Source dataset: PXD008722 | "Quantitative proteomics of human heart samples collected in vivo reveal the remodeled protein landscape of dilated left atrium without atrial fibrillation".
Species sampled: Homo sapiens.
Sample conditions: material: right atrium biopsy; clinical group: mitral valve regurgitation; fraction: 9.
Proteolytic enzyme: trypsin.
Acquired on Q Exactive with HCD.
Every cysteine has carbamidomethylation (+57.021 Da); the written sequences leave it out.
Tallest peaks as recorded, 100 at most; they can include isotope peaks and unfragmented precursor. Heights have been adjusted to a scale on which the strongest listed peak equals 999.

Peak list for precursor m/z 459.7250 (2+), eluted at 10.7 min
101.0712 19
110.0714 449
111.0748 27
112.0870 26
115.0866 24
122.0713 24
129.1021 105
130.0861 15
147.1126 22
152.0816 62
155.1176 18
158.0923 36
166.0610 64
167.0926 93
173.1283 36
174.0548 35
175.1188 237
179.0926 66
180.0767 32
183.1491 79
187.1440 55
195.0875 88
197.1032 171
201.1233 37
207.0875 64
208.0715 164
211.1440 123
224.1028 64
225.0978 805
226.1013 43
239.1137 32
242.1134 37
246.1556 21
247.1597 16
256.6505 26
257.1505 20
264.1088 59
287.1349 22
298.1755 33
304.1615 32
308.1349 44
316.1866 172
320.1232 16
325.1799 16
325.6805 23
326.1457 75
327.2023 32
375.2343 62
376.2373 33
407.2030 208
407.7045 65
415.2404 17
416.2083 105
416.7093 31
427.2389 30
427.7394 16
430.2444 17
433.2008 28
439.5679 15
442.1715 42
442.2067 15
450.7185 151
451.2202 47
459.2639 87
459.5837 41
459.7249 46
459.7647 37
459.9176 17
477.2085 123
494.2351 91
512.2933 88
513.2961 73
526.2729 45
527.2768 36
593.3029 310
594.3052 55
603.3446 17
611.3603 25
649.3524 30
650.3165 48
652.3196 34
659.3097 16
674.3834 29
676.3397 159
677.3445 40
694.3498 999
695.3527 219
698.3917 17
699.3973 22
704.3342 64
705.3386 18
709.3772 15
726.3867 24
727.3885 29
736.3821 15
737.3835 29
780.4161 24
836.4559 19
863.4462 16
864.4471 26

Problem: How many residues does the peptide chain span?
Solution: Peptide length = 7 residues.

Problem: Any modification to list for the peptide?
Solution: Yes, as follows: oxidation to kynurenine on W5.

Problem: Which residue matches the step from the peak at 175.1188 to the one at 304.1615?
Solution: Spacing 129.0427 -> glutamate (E), residue mass 129.0426.

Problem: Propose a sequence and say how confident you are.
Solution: SHTVW(kyn)ER [very likely, 90%]

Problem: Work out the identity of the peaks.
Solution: 694.35 y5 | 225.10 b2 | 110.07 Imm-H | 593.30 y4 | 175.12 y1 | 695.35 y5 13C | 407.20 b4-18 | 197.10 a2 | 676.34 y5-18 | 450.72 parent-18^2 | 477.21 y3-17 | 416.21 y6^2 | 494.24 y3 | 326.15 b3 | 207.09 b2-18 | 594.31 y4 13C | 451.22 parent-18^2 13C | 459.72 parent^2 | 308.13 b3-18 | 226.10 b2 13C | 677.34 y5-18 13C | 201.12 int(TV) | 158.09 y1-17 | 173.13 int(TV-28) | 239.11 int(HT) | 304.16 y2 | 416.71 y6^2 13C | 111.07 Imm-H 13C | 112.09 Imm-R-17 | 287.13 y2-17 | 320.12 int(W(kyn)E)

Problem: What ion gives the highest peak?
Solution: m/z 694.3498 represents y5, namely the last 5 residues (TVWER), charge 1+.

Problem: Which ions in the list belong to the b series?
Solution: b2 and b3.